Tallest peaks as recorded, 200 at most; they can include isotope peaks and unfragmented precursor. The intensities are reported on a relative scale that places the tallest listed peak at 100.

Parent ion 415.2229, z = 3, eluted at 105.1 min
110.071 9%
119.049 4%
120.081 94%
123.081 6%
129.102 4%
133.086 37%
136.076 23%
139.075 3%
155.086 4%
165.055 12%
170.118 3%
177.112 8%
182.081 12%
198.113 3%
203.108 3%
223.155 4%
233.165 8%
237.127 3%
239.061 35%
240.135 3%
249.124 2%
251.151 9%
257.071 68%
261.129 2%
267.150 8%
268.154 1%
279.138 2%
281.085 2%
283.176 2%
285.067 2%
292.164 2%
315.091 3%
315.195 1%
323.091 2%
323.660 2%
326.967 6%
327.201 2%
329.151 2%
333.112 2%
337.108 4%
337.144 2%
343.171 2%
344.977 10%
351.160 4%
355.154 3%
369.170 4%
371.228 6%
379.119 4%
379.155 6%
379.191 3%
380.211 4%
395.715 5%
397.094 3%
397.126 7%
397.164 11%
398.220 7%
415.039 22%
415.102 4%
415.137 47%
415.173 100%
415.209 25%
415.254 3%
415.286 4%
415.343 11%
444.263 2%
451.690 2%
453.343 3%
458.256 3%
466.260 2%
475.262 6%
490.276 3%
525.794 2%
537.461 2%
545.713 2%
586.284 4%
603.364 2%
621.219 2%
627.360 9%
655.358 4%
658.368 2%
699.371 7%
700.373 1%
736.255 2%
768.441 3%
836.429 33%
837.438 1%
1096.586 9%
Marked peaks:
- 110.071: Imm-H
- 120.081: Imm-F
- 136.076: Imm-Y
- 182.081: y1
- 267.150: a2
- 268.154: a2 iso1
- 329.151: y2
- 371.228: int(LKE)
- 398.220: int(FLH)
- 458.256: b7 2+
- 466.260: y7-H2O 2+
- 475.262: y7 2+
- 586.284: y4
- 658.368: b5
- 699.371: y5
- 700.373: y5 iso1
- 768.441: b6-H2O
- 836.429: y6
- 837.438: y6 iso1
- 1096.586: y8
Rank 1: FFLHLKEFY
How sure: 0.99
PTMs: none; Mass error: +2.5 ppm; Source protein: Gamma-parvin (PARVG, Q9HBI0); Precursor neutral mass: 1242.647 Da

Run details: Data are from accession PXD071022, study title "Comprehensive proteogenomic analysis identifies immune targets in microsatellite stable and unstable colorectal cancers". Species of origin: Homo sapiens. The sample: material: primary tumor tissue (colon); clinical group: colorectal adenocarcinoma; extract: HLA class I peptides (W6/32 immunoprecipitation). Measurement was carried out with no protease digestion. Mass spectrometer: Orbitrap Ascend.